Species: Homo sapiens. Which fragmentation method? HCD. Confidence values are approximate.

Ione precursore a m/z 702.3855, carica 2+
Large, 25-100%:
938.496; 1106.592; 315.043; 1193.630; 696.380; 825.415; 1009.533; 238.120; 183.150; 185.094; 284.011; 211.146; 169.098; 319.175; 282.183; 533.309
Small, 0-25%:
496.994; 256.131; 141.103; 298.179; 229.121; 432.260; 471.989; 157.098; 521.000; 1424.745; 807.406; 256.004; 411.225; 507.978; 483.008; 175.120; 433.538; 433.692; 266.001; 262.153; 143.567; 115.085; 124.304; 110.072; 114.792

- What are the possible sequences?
  LPSPALEYTLGSR
P(correct): 99%

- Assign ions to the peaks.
  175.12: y1, 262.15: y2, 319.18: y3, 432.26: y4, 533.31: y5, 696.38: y6, 825.42: y7, 938.50: y8, 1009.53: y9, 1106.59: y10, 1193.63: y11, 211.15: b2, 298.18: b3, 807.41: y7-H2O, 183.15: a2, 141.10: internal PA-CO, 157.10: internal PS-CO, 169.10: internal PA, 185.09: internal PS, 238.12: internal SPA-H2O, 256.13: internal SPA, 282.18: internal PAL, 411.23: internal PALE

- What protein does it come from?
  Interferon regulatory factor 2-binding protein 1 (IRF2BP1, Q8IU81), residues 123 to 135.

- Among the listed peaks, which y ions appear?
  y1, y2, y3, y4, y5, y6, y7, y8, y9, y10 and y11.

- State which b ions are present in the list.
  b2 and b3.